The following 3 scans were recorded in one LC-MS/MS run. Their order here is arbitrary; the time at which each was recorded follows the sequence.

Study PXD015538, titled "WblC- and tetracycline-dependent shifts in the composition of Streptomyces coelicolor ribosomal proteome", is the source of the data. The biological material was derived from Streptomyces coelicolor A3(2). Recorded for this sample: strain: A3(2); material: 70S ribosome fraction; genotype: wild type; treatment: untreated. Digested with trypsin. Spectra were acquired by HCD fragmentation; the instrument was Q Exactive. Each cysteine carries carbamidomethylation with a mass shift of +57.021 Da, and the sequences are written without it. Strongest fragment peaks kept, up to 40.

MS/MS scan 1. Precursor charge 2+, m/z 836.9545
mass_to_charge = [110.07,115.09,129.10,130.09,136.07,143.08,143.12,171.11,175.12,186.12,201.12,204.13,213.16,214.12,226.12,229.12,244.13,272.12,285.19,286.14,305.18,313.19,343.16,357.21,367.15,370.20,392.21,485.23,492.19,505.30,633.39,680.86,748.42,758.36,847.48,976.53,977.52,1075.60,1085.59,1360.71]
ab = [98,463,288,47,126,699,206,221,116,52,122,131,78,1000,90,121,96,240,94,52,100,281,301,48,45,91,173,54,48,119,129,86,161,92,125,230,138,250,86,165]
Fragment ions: 204.13 -> y2 +GK, 305.18 -> y3 +T, 392.21 -> y4 +S, 505.30 -> y5 +I, 633.39 -> y6 +K, 748.42 -> y7 +D, 847.48 -> y8 +V, 976.53 -> y9 +E, 1075.60 -> y10 +V, 1360.71 -> y13 +GDI, 680.86 -> y13++, 143.08 -> b1 +(carb)-V, 214.12 -> b2 +A, 313.19 -> b3 +V, 370.20 -> b4 +G, 485.23 -> b5 +D, 129.10 -> y1-H2O, 130.09 -> y1-NH3, 115.09 -> a1, 186.12 -> a2, 285.19 -> a3, 143.12 -> internal AV-CO, 171.11 -> internal AV, 201.12 -> internal IS, 213.16 -> internal IV, 229.12 -> internal DI, 244.13 -> internal DK, 272.12 -> internal VGD, 286.14 -> internal GDI, 343.16 -> internal AVGD, 357.21 -> internal DKI
First choice: (carb)-VAVGDIVEVDKISTGK
Est. probability: 85%
Eluted at 71.1 min

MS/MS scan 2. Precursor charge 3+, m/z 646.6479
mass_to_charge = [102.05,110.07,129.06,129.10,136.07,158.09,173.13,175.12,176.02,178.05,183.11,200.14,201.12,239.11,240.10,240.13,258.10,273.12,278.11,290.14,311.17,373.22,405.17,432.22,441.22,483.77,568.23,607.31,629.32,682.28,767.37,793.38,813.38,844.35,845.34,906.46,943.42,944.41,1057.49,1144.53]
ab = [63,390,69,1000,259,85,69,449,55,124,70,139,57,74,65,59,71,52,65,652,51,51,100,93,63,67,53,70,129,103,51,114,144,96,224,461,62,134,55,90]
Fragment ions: 175.12 -> y1 +R, 290.14 -> y2 +D, 405.17 -> y3 +N(deam), 568.23 -> y4 +Y, 682.28 -> y5 +N, 845.34 -> y6 +Y, 944.41 -> y7 +V, 1057.49 -> y8 +L, 1144.53 -> y9 +S, 200.14 -> b2 +AK, 441.22 -> b8++, 158.09 -> y1-NH3, 273.12 -> y2-NH3, 183.11 -> b2-NH3, 311.17 -> b3-H2O, 432.22 -> b8-H2O++, 173.13 -> internal VT-CO, 201.12 -> internal VT, 239.11 -> internal TH, 240.10 -> internal EQ-H2O, 258.10 -> internal EQ, 278.11 -> internal YN, 102.05 -> Imm-E, 110.07 -> Imm-H, 136.07 -> Imm-Y
First choice: AKEQVTHSLVYNYN(deam)DR
Est. probability: 99%
Eluted at 24.1 min

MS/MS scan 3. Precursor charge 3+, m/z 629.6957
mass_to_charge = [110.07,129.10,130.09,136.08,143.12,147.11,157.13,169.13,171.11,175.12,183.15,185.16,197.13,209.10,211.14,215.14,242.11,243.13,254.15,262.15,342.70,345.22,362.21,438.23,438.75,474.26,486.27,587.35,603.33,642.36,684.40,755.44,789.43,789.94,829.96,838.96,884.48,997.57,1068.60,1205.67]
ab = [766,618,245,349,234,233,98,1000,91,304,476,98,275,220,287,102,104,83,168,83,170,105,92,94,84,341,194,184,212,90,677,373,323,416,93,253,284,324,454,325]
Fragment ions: 147.11 -> y1 +K, 486.27 -> y6, 642.36 -> y7 +R, 755.44 -> y8 +L, 884.48 -> y9 +E, 997.57 -> y10 +I, 1068.60 -> y11 +A, 1205.67 -> y12 +H, 603.33 -> y12++, 789.43 -> y16++, 838.96 -> y17++ +V, 211.14 -> b2 +IP, 129.10 -> y1-H2O, 130.09 -> y1-NH3, 829.96 -> y17-H2O++, 183.15 -> a2, 169.13 -> internal PV-CO, 197.13 -> internal PV, 209.10 -> internal HA, 215.14 -> internal TI, 243.13 -> internal IE, 254.15 -> internal PVG, 110.07 -> Imm-H, 789.94 -> y16++ iso1
First choice: IPVGTTIHAIELRPGGGAK
Est. probability: 99%
Eluted at 47.7 min